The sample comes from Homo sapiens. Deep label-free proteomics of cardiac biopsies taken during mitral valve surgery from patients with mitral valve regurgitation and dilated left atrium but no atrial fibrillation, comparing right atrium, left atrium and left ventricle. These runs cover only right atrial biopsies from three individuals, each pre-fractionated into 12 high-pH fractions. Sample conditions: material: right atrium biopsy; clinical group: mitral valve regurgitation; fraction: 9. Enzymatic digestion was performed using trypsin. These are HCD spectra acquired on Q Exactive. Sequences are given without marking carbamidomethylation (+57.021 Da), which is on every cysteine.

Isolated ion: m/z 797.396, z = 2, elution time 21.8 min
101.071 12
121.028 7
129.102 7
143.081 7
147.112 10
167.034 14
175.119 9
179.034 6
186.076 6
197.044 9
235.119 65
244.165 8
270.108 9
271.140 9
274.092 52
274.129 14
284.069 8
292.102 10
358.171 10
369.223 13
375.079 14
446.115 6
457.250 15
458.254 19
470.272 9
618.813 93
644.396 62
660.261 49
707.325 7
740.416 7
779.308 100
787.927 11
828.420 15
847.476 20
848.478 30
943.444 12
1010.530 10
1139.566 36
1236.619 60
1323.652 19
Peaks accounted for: {"175.119": "y1", "369.223": "y3", "470.272": "y4", "828.420": "y8", "943.444": "y9", "1139.566": "y11", "1236.619": "y12", "618.813": "y12^2+", "1323.652": "y13", "143.081": "b2", "271.140": "b3", "358.171": "b4", "101.071": "imm. Q"}
Possible identities:
#1 AAQSPPVDSAAETPPR 0.99
Modified residues: none; Formula: C67H108N20O25; Backbone bonds with an ion: 9 of 15; Source protein: Heat shock protein beta-3 (HSPB3, Q12988); Residues: 50-65; Neutral mass: 1592.777 Da